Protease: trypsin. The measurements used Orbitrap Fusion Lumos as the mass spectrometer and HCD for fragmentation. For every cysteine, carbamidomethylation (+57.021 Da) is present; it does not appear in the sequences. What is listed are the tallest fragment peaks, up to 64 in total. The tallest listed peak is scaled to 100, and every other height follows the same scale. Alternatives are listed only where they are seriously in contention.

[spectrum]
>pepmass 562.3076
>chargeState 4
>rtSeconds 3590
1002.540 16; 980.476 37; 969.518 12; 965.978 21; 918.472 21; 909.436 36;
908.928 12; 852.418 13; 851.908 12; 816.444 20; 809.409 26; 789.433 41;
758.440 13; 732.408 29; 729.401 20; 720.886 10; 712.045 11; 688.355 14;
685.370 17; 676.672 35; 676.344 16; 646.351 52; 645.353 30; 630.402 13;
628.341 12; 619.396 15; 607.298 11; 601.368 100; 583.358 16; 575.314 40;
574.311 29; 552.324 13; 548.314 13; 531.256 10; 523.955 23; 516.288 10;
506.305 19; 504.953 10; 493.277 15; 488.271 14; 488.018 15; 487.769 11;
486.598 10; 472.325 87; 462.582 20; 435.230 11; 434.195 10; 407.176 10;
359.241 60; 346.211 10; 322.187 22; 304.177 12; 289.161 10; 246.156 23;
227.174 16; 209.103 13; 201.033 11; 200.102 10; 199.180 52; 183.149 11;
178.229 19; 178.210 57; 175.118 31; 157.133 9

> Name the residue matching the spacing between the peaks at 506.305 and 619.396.
Spacing 113.091 -> leucine or isoleucine (L/I), residue mass 113.084.

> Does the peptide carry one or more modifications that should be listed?
Yes. To be listed: a diglycine remnant of ubiquitin on K11.

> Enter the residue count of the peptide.
Number of residues: 19.

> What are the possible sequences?
LAHALLHTQTK[GG]EGMELLAR (prob. 0.99)

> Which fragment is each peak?
157.133: a2 | 175.118: y1 | 246.156: y2 | 304.177: b3-H2O | 322.187: b3 | 359.241: y3 | 472.325: y4 | 486.598: b12+++ | 493.277: b9++ | 506.305: b5 | 583.358: y5-H2O | 601.368: y5 | 619.396: b6 | 720.886: b12-NH3++ | 729.401: b12++ | 732.408: y6 | 789.433: y7 | 918.472: y8

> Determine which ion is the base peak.
m/z 601.368 is labelled y5, which refers to the last 5 residues (ELLAR), charge 1+.